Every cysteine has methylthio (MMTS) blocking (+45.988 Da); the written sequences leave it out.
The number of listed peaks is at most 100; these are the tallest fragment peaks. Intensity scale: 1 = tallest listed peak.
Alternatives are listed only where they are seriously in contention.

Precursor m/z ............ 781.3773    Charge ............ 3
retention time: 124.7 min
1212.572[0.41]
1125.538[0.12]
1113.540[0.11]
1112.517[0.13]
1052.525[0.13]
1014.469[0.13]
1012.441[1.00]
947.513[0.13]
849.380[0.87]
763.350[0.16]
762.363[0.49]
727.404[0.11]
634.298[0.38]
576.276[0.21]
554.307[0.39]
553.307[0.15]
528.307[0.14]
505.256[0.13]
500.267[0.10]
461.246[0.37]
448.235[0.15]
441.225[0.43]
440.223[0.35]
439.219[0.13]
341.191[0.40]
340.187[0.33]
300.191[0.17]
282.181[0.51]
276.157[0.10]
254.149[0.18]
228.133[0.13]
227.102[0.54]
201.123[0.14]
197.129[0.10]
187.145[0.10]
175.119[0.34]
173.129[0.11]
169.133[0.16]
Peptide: VSLVEAQAM(ox)NASIYSWDNATR 99%
Chemical formula: C100H156N28O35S
Calculated mass: 2341.1009 Da
Error: +3.9 ppm
Backbone bonds with an ion: 11 of 20
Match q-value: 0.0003
Observed mass: 2341.110 Da
Stretches of unproven order: V1-L3, V4-E5, A6-Q7, A8-A11, N18-T20
Fragment assignments:
int(SL-CO)	173.129
y1	175.119
int(SL)	201.123
b3-H2O	282.181
b3	300.191
y4	461.246
b5	528.307
y5	576.276
b7	727.404
y6	762.363
y7	849.380
y8	1012.441
b11-NH3	1113.540
y9	1125.538
y10	1212.572

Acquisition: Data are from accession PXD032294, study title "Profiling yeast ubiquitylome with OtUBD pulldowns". The sample was taken from Saccharomyces cerevisiae. Conditions of this sample: material: whole cell lysate, affinity pulldown eluate; medium: YPD; time: mid-exponential phase. The proteins had been digested by trypsin. Acquisition instrument: Q Exactive.